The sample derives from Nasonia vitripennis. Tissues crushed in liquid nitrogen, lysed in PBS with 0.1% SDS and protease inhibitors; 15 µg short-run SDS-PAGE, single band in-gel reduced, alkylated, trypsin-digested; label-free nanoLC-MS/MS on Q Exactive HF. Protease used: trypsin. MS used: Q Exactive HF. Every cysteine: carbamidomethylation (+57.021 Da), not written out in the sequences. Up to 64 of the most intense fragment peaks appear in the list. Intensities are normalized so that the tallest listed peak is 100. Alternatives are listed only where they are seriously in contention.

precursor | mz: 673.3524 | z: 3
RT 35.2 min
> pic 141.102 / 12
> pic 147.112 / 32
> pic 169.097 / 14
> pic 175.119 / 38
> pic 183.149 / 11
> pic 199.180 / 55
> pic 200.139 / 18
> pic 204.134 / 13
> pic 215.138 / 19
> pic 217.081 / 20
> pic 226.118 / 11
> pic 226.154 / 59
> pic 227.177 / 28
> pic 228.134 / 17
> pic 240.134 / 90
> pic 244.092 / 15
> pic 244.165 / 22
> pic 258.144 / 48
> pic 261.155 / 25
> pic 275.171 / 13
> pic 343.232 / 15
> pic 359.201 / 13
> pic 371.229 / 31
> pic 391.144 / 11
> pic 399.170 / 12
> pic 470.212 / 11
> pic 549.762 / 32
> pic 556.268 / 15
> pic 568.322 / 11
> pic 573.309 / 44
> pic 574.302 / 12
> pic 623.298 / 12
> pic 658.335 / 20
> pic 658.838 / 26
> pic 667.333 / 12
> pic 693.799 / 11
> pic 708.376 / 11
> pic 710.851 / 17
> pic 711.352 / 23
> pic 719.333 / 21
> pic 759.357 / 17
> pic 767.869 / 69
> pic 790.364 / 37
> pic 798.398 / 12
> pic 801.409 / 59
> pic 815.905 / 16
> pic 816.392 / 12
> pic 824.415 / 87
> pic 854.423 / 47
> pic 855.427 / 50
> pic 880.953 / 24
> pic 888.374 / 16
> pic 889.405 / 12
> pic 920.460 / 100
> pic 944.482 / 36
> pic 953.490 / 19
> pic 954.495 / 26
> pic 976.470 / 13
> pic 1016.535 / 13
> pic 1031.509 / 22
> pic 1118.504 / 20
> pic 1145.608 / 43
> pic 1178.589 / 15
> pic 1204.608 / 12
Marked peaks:
147.112  y1
240.134  b3-H2O
258.144  b3
261.155  y2
343.232  a4
371.229  b4
667.333  y12 2+
710.851  y13 2+
711.352  y13 2+ M+1
759.357  y14-NH3 2+
767.869  y14 2+
801.409  y7
815.905  y15-NH3 2+
824.415  y15 2+
880.953  y16 2+
1016.535  y9
1204.608  y11
Peptide: GSLIINSESTSKPESNINK [high, 99%]
Mods: none | Chemical formula: C84H144N24O33 | Calculated mass: 2017.0328 Da | Precursor mass error: +1.3 ppm | Explained intensity: 35% | Bonds covered: 10 of 18 | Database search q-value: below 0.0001 | Order not fixed by the main ion series: G1-L3, S9-T10, S11-K12, P13-I17